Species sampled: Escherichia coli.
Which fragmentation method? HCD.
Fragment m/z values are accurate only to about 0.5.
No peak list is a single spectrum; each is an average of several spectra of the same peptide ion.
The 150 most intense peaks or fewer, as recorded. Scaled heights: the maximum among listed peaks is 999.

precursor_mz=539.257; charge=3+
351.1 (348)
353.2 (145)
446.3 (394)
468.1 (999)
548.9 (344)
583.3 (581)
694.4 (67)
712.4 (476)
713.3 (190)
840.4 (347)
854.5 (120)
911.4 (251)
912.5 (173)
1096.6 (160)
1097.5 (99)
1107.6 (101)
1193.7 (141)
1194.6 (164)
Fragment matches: 446.3 (y4), 583.3 (y5 +H), 712.4 (y6 +E), 840.4 (y7 +Q), 911.4 (y8 +A), 1194.6 (y11 +PAN[+0.9840]), 351.1 (b3 +VNH), 353.2 (b7 2+), 694.4 (y6-H2O), 713.3 (y6 isotope), 912.5 (y8 isotope)
Ranking:
1. VNHAPAN[+0.9840]AQEHEAAR: moderate, 80%
2. VN[+0.9840]HAPANAQEHEAAR: very low, 15%